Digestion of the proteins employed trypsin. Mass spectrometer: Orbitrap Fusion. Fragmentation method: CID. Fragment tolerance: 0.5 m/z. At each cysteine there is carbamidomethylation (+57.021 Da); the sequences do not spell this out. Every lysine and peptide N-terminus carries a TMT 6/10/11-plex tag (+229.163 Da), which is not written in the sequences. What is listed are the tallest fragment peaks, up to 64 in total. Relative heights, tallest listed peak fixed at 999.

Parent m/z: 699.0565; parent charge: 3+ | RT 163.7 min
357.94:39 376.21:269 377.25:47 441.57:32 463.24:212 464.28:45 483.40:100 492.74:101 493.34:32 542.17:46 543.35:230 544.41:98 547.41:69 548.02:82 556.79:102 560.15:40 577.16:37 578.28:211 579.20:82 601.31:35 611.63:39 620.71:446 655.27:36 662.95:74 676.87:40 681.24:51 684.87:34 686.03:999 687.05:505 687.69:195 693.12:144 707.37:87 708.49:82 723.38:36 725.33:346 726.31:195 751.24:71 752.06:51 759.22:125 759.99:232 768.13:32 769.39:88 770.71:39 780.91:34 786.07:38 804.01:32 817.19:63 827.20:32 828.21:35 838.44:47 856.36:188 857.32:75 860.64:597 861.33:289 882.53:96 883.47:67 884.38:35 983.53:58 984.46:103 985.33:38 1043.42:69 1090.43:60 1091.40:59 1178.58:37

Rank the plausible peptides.
LTVPELTQQMFDSK
Est. probability: 0.99

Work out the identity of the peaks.
686.03 [b10++]; 860.64 [b13++]; 620.71 [b9++]; 725.33 [y4]; 376.21 [y1]; 543.35 [b3]; 463.24 [y2]; 578.28 [y3]; 726.31 [y4 iso1]; 856.36 [y5]; 693.12 [parent-H2O+++]; 759.22 [b11++]; 984.46 [y6]; 556.79 [y7++ or b8++]; 492.74 [y6++ or b7++]; 483.40 [b7-H2O++]; 544.41 [b3 iso1]; 882.53 [b6]; 769.39 [b5]; 707.37 [y4-H2O]; 579.20 [y3 iso1]; 857.32 [y5 iso1]; 883.47 [b6 iso1]; 983.53 [b7]; 838.44 [y5-H2O]; 377.25 [y1 iso1]; 464.28 [y2 iso1]; 985.33 [y6 iso1]

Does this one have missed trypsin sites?
No missed sites.

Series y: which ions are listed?
y1, y2, y3, y4, y5 and y6.